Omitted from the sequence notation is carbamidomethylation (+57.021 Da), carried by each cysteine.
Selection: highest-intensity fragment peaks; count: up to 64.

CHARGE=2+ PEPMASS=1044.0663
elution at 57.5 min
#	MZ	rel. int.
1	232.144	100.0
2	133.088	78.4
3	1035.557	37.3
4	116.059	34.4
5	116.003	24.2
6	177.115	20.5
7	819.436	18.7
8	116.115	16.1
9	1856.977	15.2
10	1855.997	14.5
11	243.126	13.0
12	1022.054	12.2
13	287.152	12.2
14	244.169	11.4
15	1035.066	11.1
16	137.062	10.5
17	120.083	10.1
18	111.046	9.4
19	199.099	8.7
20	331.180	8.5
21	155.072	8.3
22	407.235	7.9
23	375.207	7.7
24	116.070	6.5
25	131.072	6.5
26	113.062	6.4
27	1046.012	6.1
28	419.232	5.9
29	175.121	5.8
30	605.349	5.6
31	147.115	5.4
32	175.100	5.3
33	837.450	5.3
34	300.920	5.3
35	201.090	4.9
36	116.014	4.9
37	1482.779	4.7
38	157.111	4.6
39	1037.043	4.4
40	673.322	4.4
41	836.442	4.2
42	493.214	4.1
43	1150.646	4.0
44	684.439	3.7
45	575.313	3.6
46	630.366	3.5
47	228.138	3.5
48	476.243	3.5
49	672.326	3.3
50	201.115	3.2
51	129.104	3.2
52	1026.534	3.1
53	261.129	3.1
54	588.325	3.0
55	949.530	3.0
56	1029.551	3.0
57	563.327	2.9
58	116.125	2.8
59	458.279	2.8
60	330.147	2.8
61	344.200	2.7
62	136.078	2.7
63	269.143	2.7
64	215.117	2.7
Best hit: RSTIFPSFVGTTIAVYDGR
ID confidence: 90%
Mods: none
Molecular formula: C95H147N25O28
Calculated monoisotopic mass: 2086.0847 Da
Bond coverage: 4 of 18
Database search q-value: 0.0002
From protein: Small ribosomal subunit protein uS19 (rpsS, A0A1D2LH67)
Measured neutral mass: 2086.118 Da
Residues the ladder does not order: R1-I4, P6-D17
Marked peaks: [(175.12, "y1 +R"), (232.14, "y2 +G"), (1482.78, "y14"), (458.28, "b4"), (605.35, "b5 +F"), (1856.00, "b17"), (157.11, "y1-H2O"), (215.12, "y2-NH3"), (330.15, "y3-NH3"), (493.21, "y4-NH3"), (588.33, "b5-NH3"), (1035.07, "precursor-H2O++"), (120.08, "Imm-F"), (136.08, "Imm-Y")]

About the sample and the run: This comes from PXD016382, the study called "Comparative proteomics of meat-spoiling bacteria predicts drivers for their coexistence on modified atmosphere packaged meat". The sample: material: bacterial cells; medium: meat simulation medium; time: exponential growth phase. Peptides were generated by digestion with trypsin. The mass spectrometer used was Q Exactive HF-X, with HCD as the fragmentation method.